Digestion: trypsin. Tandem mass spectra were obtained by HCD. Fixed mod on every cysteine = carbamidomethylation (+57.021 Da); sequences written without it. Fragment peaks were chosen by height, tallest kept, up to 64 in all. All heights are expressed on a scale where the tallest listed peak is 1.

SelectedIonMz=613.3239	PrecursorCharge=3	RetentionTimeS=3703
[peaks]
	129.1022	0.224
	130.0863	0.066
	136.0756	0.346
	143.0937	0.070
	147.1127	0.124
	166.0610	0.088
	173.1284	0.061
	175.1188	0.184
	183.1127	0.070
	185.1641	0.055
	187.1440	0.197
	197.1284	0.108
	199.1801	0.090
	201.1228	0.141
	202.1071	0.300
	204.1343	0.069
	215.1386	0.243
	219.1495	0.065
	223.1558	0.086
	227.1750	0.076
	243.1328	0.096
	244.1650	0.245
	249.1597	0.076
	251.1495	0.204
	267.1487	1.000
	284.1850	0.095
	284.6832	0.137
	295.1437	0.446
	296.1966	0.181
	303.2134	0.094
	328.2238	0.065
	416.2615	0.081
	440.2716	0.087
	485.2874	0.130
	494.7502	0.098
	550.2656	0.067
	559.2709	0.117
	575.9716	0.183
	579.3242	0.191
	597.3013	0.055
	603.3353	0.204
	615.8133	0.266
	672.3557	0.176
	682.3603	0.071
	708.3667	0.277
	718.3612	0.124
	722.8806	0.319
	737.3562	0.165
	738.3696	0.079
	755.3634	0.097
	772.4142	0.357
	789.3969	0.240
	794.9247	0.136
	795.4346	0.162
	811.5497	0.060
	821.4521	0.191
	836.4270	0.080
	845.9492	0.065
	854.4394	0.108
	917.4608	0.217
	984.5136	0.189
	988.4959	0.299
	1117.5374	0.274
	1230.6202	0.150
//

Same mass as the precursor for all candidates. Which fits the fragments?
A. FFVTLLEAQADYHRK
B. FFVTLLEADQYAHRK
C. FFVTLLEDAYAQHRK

A, i.e. FFVTLLEAQADYHRK. Matching b and y ions: 18 for A, 15 for B and 14 for C.

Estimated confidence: 0.99
Ion assignments: [(129.10, "y1-H2O"), (130.09, "y1-NH3"), (136.08, "Imm-Y"), (147.11, "y1"), (173.13, "internal VT-CO"), (183.11, "internal VT-H2O"), (187.14, "internal TL-CO"), (197.13, "internal TL-H2O"), (199.18, "internal LL-CO"), (201.12, "internal VT"), (215.14, "internal TL"), (227.18, "internal LL"), (243.13, "internal LE"), (267.15, "a2"), (295.14, "b2"), (303.21, "y2"), (328.22, "internal TLL"), (440.27, "y3"), (494.75, "y8^2"), (550.27, "y9-H2O^2"), (559.27, "y9^2"), (603.34, "y4"), (615.81, "y10^2"), (672.36, "y11^2"), (718.36, "y5"), (722.88, "y12^2"), (772.41, "y13^2"), (789.40, "y6"), (845.95, "y14^2"), (917.46, "y7"), (988.50, "y8"), (1117.54, "y9"), (1230.62, "y10")]